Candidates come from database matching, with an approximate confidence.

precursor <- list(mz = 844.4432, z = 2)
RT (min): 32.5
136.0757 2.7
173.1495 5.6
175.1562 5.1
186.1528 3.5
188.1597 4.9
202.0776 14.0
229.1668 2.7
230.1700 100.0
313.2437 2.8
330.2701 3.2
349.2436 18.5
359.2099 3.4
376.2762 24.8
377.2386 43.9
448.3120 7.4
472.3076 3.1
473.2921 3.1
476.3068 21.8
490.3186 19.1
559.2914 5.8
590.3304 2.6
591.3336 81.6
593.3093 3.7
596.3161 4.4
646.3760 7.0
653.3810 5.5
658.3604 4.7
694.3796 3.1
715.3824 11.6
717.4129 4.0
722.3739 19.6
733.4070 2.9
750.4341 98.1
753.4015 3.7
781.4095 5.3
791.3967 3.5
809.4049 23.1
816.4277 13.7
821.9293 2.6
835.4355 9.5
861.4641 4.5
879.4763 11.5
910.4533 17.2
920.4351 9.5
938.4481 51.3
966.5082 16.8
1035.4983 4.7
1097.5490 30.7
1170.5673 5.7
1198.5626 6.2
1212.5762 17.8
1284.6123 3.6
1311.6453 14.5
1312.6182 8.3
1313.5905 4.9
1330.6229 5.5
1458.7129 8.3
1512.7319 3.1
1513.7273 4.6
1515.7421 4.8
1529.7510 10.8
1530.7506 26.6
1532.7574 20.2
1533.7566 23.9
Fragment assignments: y1 +K[TMT6plex] at 376.2762; y2 +N at 490.3186; y3 +Y at 653.3810; y4 +P at 750.4341; y5 +E at 879.4763; y6 +S at 966.5082; y7 +M at 1097.5490; y8 +D at 1212.5762; y9 +V at 1311.6453; b1 +[TMT6plex]-F at 377.2386; b2 +V at 476.3068; b3 +D at 591.3336; b4 +M at 722.3739; b5 +S at 809.4049; b6 +E at 938.4481; b7 +P at 1035.4983; b8 +Y at 1198.5626; b9 +N at 1312.6182; y2-18 at 472.3076; y2-17 at 473.2921; y4-17 at 733.4070; y5-18 at 861.4641; b5-18 at 791.3967; b6-18 at 920.4351; a1 at 349.2436; a2 at 448.3120; a4 at 694.3796; a5 at 781.4095; a6 at 910.4533; a8 at 1170.5673; a9 at 1284.6123; prec-18^2 at 835.4355; immonium Y at 136.0757; cleaved tag at 230.1700
Hits:
1) [TMT6plex]-FVDMSEPYNK[TMT6plex] 0.99
PTMs: a TMT 6/10/11-plex tag on the N-terminus and a TMT 6/10/11-plex tag on K10; Calculated mass: 1686.8693 Da; Precursor mass error: +1.5 ppm; Intensity explained: 76%; Backbone bonds with an ion: 9 of 9; Order not shown by the fragments: none

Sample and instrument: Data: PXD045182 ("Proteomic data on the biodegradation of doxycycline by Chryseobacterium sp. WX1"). This one is from Chryseobacterium sp. P567. Sample details: strain: WX1; material: cells; time: 24 h; medium: doxycycline degradation medium. Enzyme used for proteolysis: trypsin. MS2 spectra: HCD, acquired on Orbitrap Exploris 480.